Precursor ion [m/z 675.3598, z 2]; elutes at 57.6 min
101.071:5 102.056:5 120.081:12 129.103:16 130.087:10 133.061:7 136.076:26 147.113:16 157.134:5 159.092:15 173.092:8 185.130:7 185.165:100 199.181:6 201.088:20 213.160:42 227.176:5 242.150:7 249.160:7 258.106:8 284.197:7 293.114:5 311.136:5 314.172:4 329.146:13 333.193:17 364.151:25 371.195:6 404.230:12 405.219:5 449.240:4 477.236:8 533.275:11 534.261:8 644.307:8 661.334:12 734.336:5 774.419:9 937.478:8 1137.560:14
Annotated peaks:
147.113 → y1
333.193 → y2
404.230 → y3
533.275 → y4
661.334 → y5
774.419 → y6
937.478 → y7
1137.560 → y9
213.160 → b2
284.197 → b3
129.103 → y1-18
130.087 → y1-17
644.307 → y5-17
185.165 → a2
157.134 → internal-IA-28
173.092 → internal-AE-28
185.130 → internal-IA
201.088 → internal-AE
242.150 → internal-IQ
293.114 → internal-EY
311.136 → internal-QEA-18
314.172 → internal-IAE
329.146 → internal-QEA
364.151 → internal-AEY
371.195 → internal-IQE
477.236 → internal-IAEY
534.261 → internal-EYIQ
101.071 → Imm-Q
102.056 → Imm-E
136.076 → Imm-Y
159.092 → Imm-W
Plausible peptides: {"VIAEYIQEAWK": "99%"}
Mods: none
Error: +1.7 ppm
Backbone bonds with an ion: 9 of 10
Precursor neutral mass: 1348.705 Da
Residues the ladder does not order: V1-I2

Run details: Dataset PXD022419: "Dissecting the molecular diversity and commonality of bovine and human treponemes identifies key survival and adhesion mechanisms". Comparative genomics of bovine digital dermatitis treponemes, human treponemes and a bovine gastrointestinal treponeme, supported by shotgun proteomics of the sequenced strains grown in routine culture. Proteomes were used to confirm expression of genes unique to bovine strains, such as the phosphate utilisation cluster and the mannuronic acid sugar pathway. Sample details: material: cell pellet. Proteins were proteolysed with trypsin. Data were collected on Q Exactive.